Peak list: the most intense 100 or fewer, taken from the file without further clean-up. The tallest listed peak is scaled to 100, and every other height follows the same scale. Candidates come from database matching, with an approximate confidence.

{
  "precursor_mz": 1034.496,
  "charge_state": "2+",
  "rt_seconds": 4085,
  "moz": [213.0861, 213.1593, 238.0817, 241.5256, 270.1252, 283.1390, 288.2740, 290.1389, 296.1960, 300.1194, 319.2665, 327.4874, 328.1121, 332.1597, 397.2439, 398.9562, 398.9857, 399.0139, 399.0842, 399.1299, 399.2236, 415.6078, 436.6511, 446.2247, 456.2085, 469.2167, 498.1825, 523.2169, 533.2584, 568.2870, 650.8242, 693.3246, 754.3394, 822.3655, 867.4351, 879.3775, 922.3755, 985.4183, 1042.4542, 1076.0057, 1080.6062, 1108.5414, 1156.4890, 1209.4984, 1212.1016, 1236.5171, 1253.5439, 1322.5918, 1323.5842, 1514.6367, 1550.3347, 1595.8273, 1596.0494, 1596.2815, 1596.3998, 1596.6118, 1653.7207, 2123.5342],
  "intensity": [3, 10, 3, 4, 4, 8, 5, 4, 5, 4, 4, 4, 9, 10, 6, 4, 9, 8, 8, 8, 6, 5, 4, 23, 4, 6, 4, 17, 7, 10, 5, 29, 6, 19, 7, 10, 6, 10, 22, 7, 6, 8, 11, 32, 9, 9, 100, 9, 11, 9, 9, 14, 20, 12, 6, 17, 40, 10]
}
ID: VLTTPAYIGC[Carbamidomethyl]LC[Carbamidomethyl]WSPDSK
Confidence: strong
Other candidates: none found
Monoisotopic mass: 2066.9805 Da | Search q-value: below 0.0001 | From protein: Putative wd-repeat protein (A0A3Q0KRS2) | Location: 295-312 | Taxon: Schistosoma mansoni | Observed mass: 2066.977 Da | Stretches of unproven order: V1-L2, P5-Y7, G9-L11, C12-W13, P15-K18
Assignments: b2 at 213.16, b3-H2O at 296.20, int(SPD) at 300.12, int(PAY) at 332.16, b4-H2O at 397.24, y4 at 446.22, y5 at 533.26, y7 at 879.38, y10 at 1209.50, y11 at 1322.59, y11 M+1 at 1323.58, y14 at 1653.72

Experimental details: Biological source: Schistosoma mansoni. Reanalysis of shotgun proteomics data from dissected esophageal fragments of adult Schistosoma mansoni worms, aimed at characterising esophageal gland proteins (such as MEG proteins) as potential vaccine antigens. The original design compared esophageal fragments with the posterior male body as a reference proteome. Sample conditions: material: esophageal fragment of adult worm; time: adult, 45 days after mouse infection. enzyme=trypsin. Instrument = Q Exactive HF.